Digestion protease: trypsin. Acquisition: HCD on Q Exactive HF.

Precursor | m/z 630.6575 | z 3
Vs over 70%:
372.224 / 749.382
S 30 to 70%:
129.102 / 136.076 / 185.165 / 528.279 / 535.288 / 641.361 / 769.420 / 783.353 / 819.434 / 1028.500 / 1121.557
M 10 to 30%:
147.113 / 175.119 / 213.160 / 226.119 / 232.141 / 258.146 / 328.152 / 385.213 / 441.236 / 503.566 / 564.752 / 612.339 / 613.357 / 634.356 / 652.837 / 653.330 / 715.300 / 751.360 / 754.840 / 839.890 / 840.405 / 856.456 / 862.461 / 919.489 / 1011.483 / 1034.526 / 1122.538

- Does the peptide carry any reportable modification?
  Yes, specifically deamidation on N8.

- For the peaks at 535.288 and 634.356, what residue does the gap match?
  The interval measures 99.068 and matches valine (V), residue mass 99.068.

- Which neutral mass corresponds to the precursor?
  1888.951 Da, obtained as 3 × (m/z − 1.00728).

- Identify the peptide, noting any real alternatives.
  - IREELQSN[Deamidated]GIDVYPQK (near certain)

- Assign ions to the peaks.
  129.10: y1-H2O, 136.08: imm. Y, 147.11: y1, 226.12: int. PQ, 258.15: y2-NH3, 372.22: y3, 385.21: b6 2+, 528.28: b4, 535.29: y4, 634.36: y5, 641.36: b5, 749.38: y6, 751.36: b13-NH3 2+, 769.42: b6, 856.46: b7, 862.46: y7, 919.49: y8, 1011.48: b9-NH3, 1028.50: b9, 1121.56: y10

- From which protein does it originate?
  Putative neuronal-specific septin-3-like (SMAX5B_021038, A0A2U9CWF3), residues 479 to 494 (other genes whose proteins hold it: 2).